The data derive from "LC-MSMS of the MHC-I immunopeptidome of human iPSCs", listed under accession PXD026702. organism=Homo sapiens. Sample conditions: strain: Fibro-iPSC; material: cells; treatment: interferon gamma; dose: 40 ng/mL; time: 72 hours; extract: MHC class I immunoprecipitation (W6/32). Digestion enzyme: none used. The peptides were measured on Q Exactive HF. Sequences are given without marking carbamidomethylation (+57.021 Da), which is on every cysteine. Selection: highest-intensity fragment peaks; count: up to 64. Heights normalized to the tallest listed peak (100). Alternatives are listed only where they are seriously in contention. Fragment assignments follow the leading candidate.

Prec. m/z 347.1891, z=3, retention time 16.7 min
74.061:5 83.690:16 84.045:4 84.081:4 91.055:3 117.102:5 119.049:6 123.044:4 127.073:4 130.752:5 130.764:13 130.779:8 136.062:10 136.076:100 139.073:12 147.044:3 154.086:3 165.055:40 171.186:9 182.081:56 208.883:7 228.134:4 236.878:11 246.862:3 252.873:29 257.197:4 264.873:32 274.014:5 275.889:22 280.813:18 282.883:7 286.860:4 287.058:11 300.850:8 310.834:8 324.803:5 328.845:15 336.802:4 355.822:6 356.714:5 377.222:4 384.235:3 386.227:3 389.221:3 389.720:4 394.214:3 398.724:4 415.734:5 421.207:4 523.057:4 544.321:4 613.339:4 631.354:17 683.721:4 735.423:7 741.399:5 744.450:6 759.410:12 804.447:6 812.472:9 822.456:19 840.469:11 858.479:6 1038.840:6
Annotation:
182.08: y1
228.13: b2
384.24: b3
386.23: b7²⁺
858.48: b8
377.22: b7-H2O²⁺
840.47: b8-H2O
74.06: imm. T
84.05: imm. Q-NH3
84.08: imm. K-NH3
136.08: imm. Y
Call: VQRKGTTSY
Reliability: 99%
Next best: none in contention
Elemental formula: C44H74N14O15
Theoretical neutral mass: 1038.5458 Da
Precursor mass error: -0.3 ppm
Share of listed intensity explained: 30%
Backbone bonds with an ion: 4 of 8
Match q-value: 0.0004
Measured neutral mass: 1038.545 Da
Order not fixed by the main ion series: V1-Q2, K4-T7